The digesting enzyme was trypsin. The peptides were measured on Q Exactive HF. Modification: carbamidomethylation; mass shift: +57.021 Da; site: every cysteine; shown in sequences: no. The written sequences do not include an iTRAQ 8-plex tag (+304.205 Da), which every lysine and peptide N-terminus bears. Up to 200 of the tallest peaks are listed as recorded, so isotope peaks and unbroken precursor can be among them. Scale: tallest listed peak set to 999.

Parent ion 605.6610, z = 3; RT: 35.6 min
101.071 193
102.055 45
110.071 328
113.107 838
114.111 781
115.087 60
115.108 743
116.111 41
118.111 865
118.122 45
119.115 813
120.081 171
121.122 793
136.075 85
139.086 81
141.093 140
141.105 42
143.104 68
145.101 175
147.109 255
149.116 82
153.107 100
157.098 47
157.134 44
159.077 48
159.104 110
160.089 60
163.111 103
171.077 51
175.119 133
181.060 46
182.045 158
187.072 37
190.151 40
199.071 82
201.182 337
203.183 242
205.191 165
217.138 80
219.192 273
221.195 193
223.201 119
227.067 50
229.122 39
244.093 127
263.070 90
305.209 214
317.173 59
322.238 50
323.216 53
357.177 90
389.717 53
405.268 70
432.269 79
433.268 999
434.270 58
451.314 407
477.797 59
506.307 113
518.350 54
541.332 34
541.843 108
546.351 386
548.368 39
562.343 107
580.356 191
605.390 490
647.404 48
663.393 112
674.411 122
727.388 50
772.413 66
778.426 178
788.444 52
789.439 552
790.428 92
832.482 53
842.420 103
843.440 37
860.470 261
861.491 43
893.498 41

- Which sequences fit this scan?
  QIQDAIDM[+15.9949]EK [very high, 99%]

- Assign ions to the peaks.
  451.31 -> y1; 580.36 -> y2; 727.39 -> y3; 842.42 -> y4; 433.27 -> b1; 546.35 -> b2; 674.41 -> b3; 789.44 -> b4; 860.47 -> b5; 562.34 -> y2-H2O; 663.39 -> y3-CH4SO; 772.41 -> b4-NH3; 843.44 -> b5-NH3; 405.27 -> a1; 518.35 -> a2; 832.48 -> a5; 101.07 -> immonium Q; 102.06 -> immonium E; 305.21 -> tag ion; 113.11 -> reporter ion; 114.11 -> reporter ion; 115.11 -> reporter ion; 116.11 -> reporter ion; 118.11 -> reporter ion; 118.12 -> reporter ion; 119.12 -> reporter ion; 121.12 -> reporter ion; 434.27 -> b1 isotope

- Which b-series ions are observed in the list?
  b1, b2, b3, b4 and b5.

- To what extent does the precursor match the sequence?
  The m/z calculates to 605.6641, so the error is -5.1 ppm.

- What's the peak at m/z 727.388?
  The ion y3 accounts for m/z 727.388: the last 3 residues (MEK), charge 1+.